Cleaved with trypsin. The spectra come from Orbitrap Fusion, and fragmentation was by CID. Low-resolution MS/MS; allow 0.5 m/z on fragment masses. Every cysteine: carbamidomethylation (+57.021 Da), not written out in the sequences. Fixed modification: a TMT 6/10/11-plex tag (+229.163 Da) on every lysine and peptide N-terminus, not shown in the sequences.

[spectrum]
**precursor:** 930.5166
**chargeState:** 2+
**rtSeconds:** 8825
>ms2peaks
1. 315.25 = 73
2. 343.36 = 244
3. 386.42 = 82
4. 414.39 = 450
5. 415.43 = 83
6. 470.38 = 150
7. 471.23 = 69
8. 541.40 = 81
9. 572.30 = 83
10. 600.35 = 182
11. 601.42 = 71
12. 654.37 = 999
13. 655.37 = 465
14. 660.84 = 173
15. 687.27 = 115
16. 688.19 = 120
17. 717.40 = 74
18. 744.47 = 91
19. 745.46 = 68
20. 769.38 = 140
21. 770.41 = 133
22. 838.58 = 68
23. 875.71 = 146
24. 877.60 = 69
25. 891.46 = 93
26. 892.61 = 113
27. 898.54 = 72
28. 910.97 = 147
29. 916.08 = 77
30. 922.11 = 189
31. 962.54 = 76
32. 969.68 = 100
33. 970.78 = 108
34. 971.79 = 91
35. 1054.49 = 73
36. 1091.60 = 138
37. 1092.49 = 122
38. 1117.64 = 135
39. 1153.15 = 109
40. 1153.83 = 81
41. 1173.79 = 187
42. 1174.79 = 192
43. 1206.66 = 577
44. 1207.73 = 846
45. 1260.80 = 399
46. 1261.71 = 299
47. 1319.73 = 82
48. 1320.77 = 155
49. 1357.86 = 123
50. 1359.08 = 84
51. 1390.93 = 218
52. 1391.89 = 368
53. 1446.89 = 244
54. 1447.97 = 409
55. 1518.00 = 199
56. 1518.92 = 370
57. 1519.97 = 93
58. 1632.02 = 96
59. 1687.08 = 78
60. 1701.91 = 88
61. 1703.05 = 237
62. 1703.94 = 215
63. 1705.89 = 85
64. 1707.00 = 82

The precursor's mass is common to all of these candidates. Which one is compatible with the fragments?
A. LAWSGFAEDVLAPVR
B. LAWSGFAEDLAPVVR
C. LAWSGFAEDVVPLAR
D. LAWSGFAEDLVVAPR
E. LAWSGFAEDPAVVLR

Option B, LAWSGFAEDLAPVVR.

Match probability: 99%
Peak labels: {"470.38": "y4", "541.40": "y5", "654.37": "y6", "769.38": "y7", "898.54": "y8", "969.68": "y9", "1173.79": "y11", "1260.80": "y12", "1446.89": "y13", "1518.00": "y14", "343.36": "b1", "414.39": "b2", "600.35": "b3", "687.27": "b4", "744.47": "b5", "891.46": "b6", "962.54": "b7", "1091.60": "b8", "1206.66": "b9", "1319.73": "b10", "1390.93": "b11", "315.25": "a1", "386.42": "a2", "572.30": "a3", "415.43": "b2 iso1", "601.42": "b3 iso1", "655.37": "y6 iso1", "1261.71": "y12 iso1"}